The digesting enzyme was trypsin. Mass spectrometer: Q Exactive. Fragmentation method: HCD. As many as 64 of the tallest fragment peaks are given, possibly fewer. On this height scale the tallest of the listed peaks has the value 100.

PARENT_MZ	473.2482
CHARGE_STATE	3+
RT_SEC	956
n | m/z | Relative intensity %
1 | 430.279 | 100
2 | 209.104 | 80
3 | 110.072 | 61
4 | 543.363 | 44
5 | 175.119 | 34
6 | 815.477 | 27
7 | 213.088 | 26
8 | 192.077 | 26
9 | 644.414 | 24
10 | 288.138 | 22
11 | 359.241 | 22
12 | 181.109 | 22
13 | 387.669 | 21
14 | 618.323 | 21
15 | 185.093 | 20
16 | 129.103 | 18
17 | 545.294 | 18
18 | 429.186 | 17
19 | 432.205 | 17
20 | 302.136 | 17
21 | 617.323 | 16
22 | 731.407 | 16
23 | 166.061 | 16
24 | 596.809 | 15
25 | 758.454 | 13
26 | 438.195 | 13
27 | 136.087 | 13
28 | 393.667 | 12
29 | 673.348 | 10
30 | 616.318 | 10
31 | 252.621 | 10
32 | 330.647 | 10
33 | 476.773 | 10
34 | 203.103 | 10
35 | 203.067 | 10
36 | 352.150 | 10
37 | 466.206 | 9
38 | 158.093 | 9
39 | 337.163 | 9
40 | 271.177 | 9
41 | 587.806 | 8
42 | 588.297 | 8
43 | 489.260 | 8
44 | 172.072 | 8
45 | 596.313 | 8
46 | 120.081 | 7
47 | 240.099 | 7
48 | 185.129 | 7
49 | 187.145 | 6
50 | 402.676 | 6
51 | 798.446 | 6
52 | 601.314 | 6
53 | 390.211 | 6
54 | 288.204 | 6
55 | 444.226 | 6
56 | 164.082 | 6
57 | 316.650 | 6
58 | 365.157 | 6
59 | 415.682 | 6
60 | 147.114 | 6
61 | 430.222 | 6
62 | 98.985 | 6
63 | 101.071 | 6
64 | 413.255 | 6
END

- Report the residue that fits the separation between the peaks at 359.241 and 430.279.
  The residue mass of alanine (A) is 71.037, which matches the gap of 71.038.

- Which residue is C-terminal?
  Arginine, i.e. R.

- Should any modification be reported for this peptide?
  No, none to report.

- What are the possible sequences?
  AHQEHGNTLAALR - 99%

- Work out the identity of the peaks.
  y4 (430.28); b2 (209.10); H immonium (110.07); y5 (543.36); y1 (175.12); y8 (815.48); y6 (644.41); y3 (359.24); a2 (181.11); b7 2+ (387.67); b8-H2O 2+ (429.19); b5 2+ (302.14); y11-NH3 2+ (596.81); y7 (758.45); b8 2+ (438.20); b6 2+ (330.65); y9 2+ (476.77); b4 (466.21); y1-NH3 (158.09); b3 (337.16); y2-NH3 (271.18); int(GN) (172.07); y11-H2O 2+ (596.31); int(LA) (185.13); y8-NH3 (798.45); y2 (288.20); Q immonium (101.07); y4-NH3 (413.26)

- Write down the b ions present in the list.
  b2, b3, b4, b5, b6, b7 and b8.